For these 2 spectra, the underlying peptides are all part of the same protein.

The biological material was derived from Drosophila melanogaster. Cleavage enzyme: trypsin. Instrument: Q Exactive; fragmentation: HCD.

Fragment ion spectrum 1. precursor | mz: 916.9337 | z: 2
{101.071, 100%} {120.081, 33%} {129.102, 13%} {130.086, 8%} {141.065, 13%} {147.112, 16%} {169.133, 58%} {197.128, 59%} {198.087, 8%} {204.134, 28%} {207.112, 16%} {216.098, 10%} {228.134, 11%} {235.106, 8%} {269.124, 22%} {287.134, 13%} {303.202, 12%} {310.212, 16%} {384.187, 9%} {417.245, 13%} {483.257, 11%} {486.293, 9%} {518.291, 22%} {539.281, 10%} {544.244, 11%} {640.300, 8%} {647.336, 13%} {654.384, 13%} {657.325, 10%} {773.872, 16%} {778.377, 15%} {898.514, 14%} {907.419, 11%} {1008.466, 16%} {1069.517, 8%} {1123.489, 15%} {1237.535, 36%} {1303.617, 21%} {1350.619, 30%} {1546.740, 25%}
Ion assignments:
147.11 → y1 +K
204.13 → y2 +G
303.20 → y3 +V
417.25 → y4 +N
518.29 → y5 +T
647.34 → y6 +E
778.38 → y7 +M
907.42 → y8 +E
1008.47 → y9 +T
1123.49 → y10 +D
1237.54 → y11 +N
1350.62 → y12 +I
1546.74 → y14 +PV
773.87 → y14²⁺
287.13 → b3 +ASQ
384.19 → b4 +P
483.26 → b5 +V
129.10 → y1-H2O
130.09 → y1-NH3
141.07 → b2-H2O
269.12 → b3-H2O
169.13 → int(PV-CO)
197.13 → int(PV)
198.09 → int(SQ-H2O)
216.10 → int(SQ)
228.13 → int(IN)
310.21 → int(PVI)
539.28 → int(PVIND)
101.07 → imm(Q)
Best hit: ASQPVINDTEMETNVGK 90%

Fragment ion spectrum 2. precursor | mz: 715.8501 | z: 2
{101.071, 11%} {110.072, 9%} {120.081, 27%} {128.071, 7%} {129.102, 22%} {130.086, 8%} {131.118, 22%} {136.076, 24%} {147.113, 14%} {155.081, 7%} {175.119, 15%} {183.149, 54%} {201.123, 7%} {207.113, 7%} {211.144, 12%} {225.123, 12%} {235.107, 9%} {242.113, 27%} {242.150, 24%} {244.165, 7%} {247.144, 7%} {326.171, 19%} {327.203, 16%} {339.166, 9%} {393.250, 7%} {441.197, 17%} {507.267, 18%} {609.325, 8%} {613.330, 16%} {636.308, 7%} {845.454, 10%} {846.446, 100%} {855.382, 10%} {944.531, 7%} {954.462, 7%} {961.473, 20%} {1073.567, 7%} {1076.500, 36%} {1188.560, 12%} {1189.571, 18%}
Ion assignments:
175.12 → y1 +R
507.27 → y4 +AFN
636.31 → y5 +E
846.45 → y7 +PL
961.47 → y8 +D
1076.50 → y9 +D
242.11 → b3 +SGP
326.17 → int(PID)
441.20 → int(PIDD)
120.08 → imm(F)
Best hit: SGPIDDPLEAFNR 99%

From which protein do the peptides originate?
Something that sticks like glue, isoform A (snama, Q9XZ21).

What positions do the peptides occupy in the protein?
SGPIDDPLEAFNR (543-555), ASQPVINDTEMETNVGK (789-805).

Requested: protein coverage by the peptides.
Out of 1231 residues, 30; that is 2%.